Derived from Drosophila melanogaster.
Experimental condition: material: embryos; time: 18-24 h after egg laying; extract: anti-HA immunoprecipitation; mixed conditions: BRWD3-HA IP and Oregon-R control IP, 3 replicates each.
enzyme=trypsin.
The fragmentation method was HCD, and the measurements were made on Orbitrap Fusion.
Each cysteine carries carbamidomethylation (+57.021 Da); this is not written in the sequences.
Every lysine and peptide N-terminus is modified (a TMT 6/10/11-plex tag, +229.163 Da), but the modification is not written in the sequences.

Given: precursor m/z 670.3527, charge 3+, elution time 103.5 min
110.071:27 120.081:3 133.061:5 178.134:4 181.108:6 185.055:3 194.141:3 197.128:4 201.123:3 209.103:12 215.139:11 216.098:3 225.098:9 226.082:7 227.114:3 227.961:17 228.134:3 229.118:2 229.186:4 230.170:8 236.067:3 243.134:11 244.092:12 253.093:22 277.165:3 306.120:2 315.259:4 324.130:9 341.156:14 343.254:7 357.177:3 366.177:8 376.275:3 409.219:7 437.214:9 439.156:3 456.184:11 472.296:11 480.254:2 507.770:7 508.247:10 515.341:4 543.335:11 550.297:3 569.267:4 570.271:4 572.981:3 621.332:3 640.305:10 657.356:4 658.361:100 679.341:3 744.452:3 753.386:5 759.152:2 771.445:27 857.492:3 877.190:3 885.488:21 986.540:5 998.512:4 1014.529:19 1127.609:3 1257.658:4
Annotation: 133.061 y1, 341.156 y3, 456.184 y4, 569.267 y5, 640.305 y6, 753.386 y7, 343.254 b1, 472.296 b2, 543.335 b3, 658.361 b4, 771.445 b5, 885.488 b6, 1014.529 b7, 1127.609 b8, 324.130 y3-NH3, 439.156 y4-NH3, 315.259 a1, 515.341 a3, 857.492 a6, 986.540 a7, 181.108 internal HA-CO, 201.123 internal DI-CO, 209.103 internal HA, 215.139 internal EL-CO, 216.098 internal NE-CO, 225.098 internal DH-CO, 226.082 internal NE-H2O, 228.134 internal IN, 229.118 internal DI, 243.134 internal EL, 244.092 internal NE, 253.093 internal DH, 357.177 internal INE, 366.177 internal LDH, 437.214 internal ALDH, 110.071 H immonium, 230.170 tag ion
Likeliest peptide: LEADINELEIALDHAN
Match confidence: 0.99
Chemical formula: C84[13C]4H142N21[15N]O31 | Precursor mass error: +2.3 ppm | Intensity explained: 79% | Cleavages seen: 14 of 15 | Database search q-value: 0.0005 | Observed mass: 2008.036 Da | Termini: one end was not made by the enzyme